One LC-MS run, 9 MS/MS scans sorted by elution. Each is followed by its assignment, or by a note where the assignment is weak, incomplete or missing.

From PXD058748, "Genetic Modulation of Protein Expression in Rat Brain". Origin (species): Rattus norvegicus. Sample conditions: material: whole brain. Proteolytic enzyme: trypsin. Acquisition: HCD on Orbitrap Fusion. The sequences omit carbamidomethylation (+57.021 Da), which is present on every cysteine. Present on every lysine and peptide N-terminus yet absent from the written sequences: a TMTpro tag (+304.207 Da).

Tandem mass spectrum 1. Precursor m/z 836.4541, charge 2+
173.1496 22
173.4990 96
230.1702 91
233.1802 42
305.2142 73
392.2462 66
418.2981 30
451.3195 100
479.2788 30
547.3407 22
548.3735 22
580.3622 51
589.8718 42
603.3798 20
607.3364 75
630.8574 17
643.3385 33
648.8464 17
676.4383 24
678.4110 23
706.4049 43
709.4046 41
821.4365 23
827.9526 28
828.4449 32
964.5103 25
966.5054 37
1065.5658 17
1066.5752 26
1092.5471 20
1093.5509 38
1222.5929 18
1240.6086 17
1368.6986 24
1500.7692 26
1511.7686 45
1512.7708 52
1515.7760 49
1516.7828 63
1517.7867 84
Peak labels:
451.3195	y1
580.3622	y2
709.4046	y3
966.5054	y5
1065.5658	y6
392.2462	b1
479.2788	b2
607.3364	b3
706.4049	b4
1092.5471	b7
678.4110	a4
305.2142	cleaved tag
Peptide matches:
#1 SSQVEQEEK | 99%
Protein match: Neuropilin and tolloid-like protein 2 (Neto2, C6K2K4); Order not fixed by the main ion series: E5-Q6

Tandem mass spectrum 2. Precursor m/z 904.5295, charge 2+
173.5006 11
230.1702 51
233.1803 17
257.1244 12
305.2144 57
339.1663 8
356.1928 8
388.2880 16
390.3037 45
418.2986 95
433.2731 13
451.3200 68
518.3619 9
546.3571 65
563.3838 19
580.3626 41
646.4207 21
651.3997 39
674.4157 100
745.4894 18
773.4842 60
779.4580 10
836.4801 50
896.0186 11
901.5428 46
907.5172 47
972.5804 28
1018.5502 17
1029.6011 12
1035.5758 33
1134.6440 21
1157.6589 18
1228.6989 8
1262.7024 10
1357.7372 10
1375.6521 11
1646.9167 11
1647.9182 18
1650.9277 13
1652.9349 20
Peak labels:
451.3200	y1
580.3626	y2
651.3997	y3
779.4580	y4
836.4801	y5
907.5172	y6
1035.5758	y7
1134.6440	y8
1262.7024	y9
418.2986	b1
546.3571	b2
674.4157	b3
773.4842	b4
901.5428	b5
972.5804	b6
1029.6011	b7
1157.6589	b8
1228.6989	b9
1357.7372	b10
1018.5502	y7-NH3
390.3037	a1
518.3619	a2
646.4207	a3
745.4894	a4
896.0186	p-NH3 2+
257.1244	QQ internal
356.1928	QQV internal
305.2144	cleaved tag
Peptide matches:
#1 LQQVQAGQAEK | 99%
Order not fixed by the main ion series: none

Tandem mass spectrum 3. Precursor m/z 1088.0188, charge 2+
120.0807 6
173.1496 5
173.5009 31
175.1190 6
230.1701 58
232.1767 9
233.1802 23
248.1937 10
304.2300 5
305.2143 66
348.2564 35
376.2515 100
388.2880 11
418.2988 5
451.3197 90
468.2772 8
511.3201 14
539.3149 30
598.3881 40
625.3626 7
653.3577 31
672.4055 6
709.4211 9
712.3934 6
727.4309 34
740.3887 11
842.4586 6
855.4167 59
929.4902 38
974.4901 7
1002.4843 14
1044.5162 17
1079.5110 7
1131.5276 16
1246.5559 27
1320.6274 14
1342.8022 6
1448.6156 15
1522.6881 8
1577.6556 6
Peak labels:
451.3197	y1
598.3881	y2
727.4309	y3
842.4586	y4
929.4902	y5
1044.5162	y6
1320.6274	y8
1522.6881	y10
376.2515	b1
539.3149	b2
653.3577	b3
740.3887	b4
855.4167	b5
1002.4843	b6
1131.5276	b7
1246.5559	b8
1448.6156	b10
1577.6556	b11
709.4211	y3-H2O
348.2564	a1
511.3201	a2
625.3626	a3
712.3934	a4
974.4901	a6
1079.5110	p-NH3 2+
120.0807	Imm-F
305.2143	cleaved tag
Peptide matches:
#1 AYNSDFEDSDEFK | 99%
Protein match: BMP/retinoic acid-inducible neural-specific protein 3 (Brinp3, Q8K1M7); Order not fixed by the main ion series: none

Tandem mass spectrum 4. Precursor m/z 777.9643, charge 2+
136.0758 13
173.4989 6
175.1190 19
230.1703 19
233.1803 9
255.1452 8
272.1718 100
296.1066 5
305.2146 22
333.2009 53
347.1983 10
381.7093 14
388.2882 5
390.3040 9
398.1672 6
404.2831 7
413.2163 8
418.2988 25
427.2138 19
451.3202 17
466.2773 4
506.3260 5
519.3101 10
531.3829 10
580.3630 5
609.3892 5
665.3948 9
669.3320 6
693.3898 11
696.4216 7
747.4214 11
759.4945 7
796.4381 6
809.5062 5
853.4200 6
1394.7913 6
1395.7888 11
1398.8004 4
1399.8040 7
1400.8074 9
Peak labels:
451.3202	y1
580.3630	y2
796.4381	y4
418.2988	b1
531.3829	b2
759.4945	b4
390.3040	a1
305.2146	cleaved tag
Peptide matches:
#1 LILDSEEK | 99%
Order not fixed by the main ion series: L3-D4, S5-E6
Probable co-eluting peptide: VDIDISGTK (2+, m/z 778.46): b2 519.3101, y3 609.3892, y4 696.4216, b4 747.4214, y5 809.5062

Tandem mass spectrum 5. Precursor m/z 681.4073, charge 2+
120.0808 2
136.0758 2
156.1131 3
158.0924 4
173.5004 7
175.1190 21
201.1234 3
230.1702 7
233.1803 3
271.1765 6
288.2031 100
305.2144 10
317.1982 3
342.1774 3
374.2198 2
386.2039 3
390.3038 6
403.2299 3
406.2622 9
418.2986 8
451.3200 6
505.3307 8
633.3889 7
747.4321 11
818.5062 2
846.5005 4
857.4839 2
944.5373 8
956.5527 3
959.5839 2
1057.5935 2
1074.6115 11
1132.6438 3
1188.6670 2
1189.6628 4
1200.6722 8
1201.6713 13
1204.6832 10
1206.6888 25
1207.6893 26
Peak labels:
175.1190	y1
288.2031	y2
403.2299	y3
857.4839	y7
956.5527	y8
406.2622	b1
505.3307	b2
633.3889	b3
747.4321	b4
846.5005	b5
959.5839	b6
1074.6115	b7
158.0924	y1-NH3
271.1765	y2-NH3
386.2039	y3-NH3
1057.5935	b7-NH3
818.5062	a5
342.1774	VQN internal
305.2144	cleaved tag
Peptide matches:
#1 TVQNVLDLR | 99%
Protein match: Neuron navigator 1 (Nav1, D4A5I4); Order not fixed by the main ion series: none

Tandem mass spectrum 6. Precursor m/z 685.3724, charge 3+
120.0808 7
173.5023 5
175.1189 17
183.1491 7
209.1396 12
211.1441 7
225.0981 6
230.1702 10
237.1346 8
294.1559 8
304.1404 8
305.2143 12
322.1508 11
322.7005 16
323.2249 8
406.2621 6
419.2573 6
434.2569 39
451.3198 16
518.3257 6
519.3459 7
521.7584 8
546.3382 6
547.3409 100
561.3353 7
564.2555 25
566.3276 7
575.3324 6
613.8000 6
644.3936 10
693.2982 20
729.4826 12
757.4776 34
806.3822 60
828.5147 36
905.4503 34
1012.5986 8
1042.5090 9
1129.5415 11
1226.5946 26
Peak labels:
175.1189	y1
564.2555	y5
693.2982	y6
806.3822	y7
905.4503	y8
1042.5090	y9
521.7584	y9 2+
1129.5415	y10
1226.5946	y11
613.8000	y11 2+
434.2569	b1
547.3409	b2
644.3936	b3
757.4776	b4
828.5147	b5
1012.5986	b7
575.3324	b8 2+
566.3276	b8-H2O 2+
406.2621	a1
519.3459	a2
729.4826	a4
183.1491	LP-CO internal
209.1396	HV-CO internal
211.1441	LP internal
225.0981	SH internal
237.1346	HV internal
304.1404	PSH-H2O internal
322.1508	PSH internal
305.2143	cleaved tag
Peptide matches:
#1 ELPIAPSHVLEMSGNR | 99%
Order not fixed by the main ion series: M12-N15

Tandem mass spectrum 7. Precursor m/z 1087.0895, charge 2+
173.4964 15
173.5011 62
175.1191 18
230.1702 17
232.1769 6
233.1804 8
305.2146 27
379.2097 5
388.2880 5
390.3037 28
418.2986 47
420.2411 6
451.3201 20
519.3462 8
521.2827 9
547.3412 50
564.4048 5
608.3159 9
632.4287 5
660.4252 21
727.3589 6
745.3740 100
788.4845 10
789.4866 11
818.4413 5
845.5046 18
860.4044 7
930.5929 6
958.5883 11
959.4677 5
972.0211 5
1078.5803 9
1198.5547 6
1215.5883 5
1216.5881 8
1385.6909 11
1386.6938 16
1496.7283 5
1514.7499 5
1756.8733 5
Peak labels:
175.1191	y1
379.2097	y3
521.2827	y5
608.3159	y6
745.3740	y7
860.4044	y8
959.4677	y9
1215.5883	y12
1385.6909	y14
418.2986	b1
547.3412	b2
660.4252	b3
788.4845	b4
845.5046	b5
958.5883	b6
727.3589	y7-H2O
1198.5547	y12-NH3
1496.7283	y15-NH3
818.4413	b13-NH3 2+
390.3037	a1
519.3462	a2
632.4287	a3
930.5929	a6
1078.5803	p-NH3 2+
305.2146	cleaved tag
1386.6938	y14 M+1
Peptide matches:
#1 LELQGIQGAVDHSAAFGR | 99%
Order not fixed by the main ion series: Q7-A9, F16-G17

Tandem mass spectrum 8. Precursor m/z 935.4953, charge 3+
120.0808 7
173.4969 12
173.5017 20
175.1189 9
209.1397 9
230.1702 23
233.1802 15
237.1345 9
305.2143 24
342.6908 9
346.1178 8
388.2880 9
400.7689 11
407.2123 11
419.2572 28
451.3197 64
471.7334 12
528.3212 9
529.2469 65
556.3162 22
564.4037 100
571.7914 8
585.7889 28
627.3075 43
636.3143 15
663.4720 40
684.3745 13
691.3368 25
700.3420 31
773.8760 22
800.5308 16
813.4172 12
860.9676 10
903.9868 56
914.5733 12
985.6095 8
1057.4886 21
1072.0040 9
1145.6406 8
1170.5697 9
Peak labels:
451.3197	y1
564.4037	y2
663.4720	y3
800.5308	y4
400.7689	y4 2+
914.5733	y5
985.6095	y6
1145.6406	y7
419.2572	b1
556.3162	b2
684.3745	b3
342.6908	b3 2+
813.4172	b4
407.2123	b4 2+
471.7334	b5 2+
1057.4886	b6
529.2469	b6 2+
1170.5697	b7
585.7889	b7 2+
636.3143	b8 2+
700.3420	b9 2+
773.8760	b10 2+
627.3075	b8-H2O 2+
691.3368	b9-H2O 2+
528.3212	a2
209.1397	HV-CO internal
237.1345	HV internal
346.1178	CAN internal
120.0808	Imm-F
305.2143	cleaved tag
Peptide matches:
#1 NHQEEDLTQFLCANHVLK | 99%
Protein match: Protein canopy homolog 3 (Cnpy3, G3V828); Order not fixed by the main ion series: none

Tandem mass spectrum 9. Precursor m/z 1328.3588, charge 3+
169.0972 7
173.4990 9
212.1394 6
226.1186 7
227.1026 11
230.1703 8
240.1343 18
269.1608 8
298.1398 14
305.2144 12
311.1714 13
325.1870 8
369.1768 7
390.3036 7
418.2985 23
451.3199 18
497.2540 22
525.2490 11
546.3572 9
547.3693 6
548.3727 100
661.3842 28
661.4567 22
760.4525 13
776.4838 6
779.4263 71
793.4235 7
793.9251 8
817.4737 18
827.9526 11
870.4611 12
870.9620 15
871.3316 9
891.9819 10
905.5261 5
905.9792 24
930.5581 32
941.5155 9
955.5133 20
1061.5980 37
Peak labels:
451.3199	y1
548.3727	y2
661.4567	y3
776.4838	y4
905.5261	y5
418.2985	b1
546.3572	b2
661.3842	b3
760.4525	b4
817.4737	b5
930.5581	b6
1061.5980	b7
390.3036	a1
169.0972	PA internal
226.1186	PGA internal
227.1026	PE internal
240.1343	PAA internal
298.1398	APE internal
311.1714	PAAA internal
325.1870	VPGA internal
369.1768	APEA internal
305.2144	cleaved tag
Peptide matches:
#1 IQDVGLMPMGGM(ox)VPGAVPAAAPAPEAAEEEDLPK | 45%
#2 IQDVGLMPM(ox)GGMVPGAVPAAAPAPEAAEEEDLPK | 40%
Same sequence; the site is what is uncertain.
Protein match: Large ribosomal subunit protein bL12m (Mrpl12, D3ZXF9)